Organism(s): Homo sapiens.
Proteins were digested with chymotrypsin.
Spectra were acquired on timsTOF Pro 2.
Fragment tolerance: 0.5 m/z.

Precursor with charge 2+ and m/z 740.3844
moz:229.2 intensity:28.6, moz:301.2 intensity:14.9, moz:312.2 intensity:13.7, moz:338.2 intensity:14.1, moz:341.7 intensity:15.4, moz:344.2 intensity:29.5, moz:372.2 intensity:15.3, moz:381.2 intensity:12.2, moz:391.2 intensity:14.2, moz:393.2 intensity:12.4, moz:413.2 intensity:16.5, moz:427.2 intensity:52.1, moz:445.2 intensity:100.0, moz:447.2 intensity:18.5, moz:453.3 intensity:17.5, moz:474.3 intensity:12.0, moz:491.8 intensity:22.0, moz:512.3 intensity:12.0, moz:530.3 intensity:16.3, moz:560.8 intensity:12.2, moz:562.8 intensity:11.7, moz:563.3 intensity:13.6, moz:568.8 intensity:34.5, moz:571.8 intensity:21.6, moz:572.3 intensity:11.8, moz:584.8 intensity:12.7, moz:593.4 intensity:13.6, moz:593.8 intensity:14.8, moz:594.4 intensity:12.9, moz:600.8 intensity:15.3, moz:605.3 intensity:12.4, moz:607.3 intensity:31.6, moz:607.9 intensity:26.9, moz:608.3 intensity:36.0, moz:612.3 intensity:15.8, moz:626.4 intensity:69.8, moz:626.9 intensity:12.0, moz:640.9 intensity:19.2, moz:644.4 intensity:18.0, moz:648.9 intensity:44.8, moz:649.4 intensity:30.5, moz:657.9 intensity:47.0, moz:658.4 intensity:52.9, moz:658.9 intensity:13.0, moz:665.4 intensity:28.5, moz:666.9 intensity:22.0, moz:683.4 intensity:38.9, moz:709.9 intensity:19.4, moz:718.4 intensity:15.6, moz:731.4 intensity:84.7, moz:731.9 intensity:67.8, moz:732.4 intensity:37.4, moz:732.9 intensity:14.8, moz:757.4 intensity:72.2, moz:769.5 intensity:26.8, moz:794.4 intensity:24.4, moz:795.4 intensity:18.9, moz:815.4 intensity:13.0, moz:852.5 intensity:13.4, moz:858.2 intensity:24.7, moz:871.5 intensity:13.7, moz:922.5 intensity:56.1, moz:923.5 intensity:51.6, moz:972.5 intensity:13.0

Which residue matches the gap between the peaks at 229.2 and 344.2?
Here the gap is 115.0, a match for aspartate (D) with its residue mass of 115.0.

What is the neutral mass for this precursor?
1478.754 Da, i.e. (m/z − 1.00728) × 2.

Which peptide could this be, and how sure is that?
DLDTIKEKAQATF
ID confidence: 99%

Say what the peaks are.
mz,ion
338.2,y3
665.4,y6
794.4,y7
922.5,y8
568.8,y10^2
626.4,y11^2
229.2,b2
344.2,b3
445.2,b4
815.4,b7
607.3,b11^2
657.9,b12^2
427.2,b4-18
530.3,a5
731.4,prec-18^2

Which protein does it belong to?
Complexin-4 (CPLX4, Q7Z7G2), residues 134 to 146.